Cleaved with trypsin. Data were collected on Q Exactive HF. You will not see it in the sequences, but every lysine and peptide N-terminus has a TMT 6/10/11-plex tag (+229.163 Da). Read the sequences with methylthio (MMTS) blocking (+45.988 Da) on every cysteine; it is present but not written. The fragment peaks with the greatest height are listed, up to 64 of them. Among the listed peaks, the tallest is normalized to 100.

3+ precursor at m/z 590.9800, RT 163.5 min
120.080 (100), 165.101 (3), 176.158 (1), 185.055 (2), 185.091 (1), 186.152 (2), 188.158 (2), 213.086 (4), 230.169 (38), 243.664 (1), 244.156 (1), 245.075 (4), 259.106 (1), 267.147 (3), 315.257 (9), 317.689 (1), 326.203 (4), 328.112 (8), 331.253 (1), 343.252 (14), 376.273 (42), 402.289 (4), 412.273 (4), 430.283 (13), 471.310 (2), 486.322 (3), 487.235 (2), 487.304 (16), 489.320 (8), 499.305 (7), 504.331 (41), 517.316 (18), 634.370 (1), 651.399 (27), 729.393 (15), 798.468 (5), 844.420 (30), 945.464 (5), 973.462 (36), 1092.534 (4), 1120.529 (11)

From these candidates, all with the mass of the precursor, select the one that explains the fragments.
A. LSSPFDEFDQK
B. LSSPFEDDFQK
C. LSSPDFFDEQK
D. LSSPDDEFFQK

Pick D, LSSPDDEFFQK. b and y ions matched: 5 for A, 8 for B, 6 for C and 12 for D.

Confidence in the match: 99%
Ion assignments: 120.080 (imm F), 376.273 (y1), 504.331 (y2), 230.169 (whole tag), 973.462 (b7), 844.420 (b6), 651.399 (y3), 517.316 (b3), 487.304 (y2-NH3), 729.393 (b5), 343.252 (b1), 430.283 (b2), 1120.529 (b8), 315.257 (a1), 489.320 (a3), 328.112 (int(PDD)), 499.305 (b3-H2O), 945.464 (a7), 798.468 (y4), 402.289 (a2), 213.086 (int(PD)), 326.203 (y3++), 245.075 (int(DE)), 412.273 (b2-H2O), 1092.534 (a8), 486.322 (y2-H2O), 317.689 (y3-NH3++), 634.370 (y3-NH3), 244.156 (y2-NH3++), 185.091 (int(SP))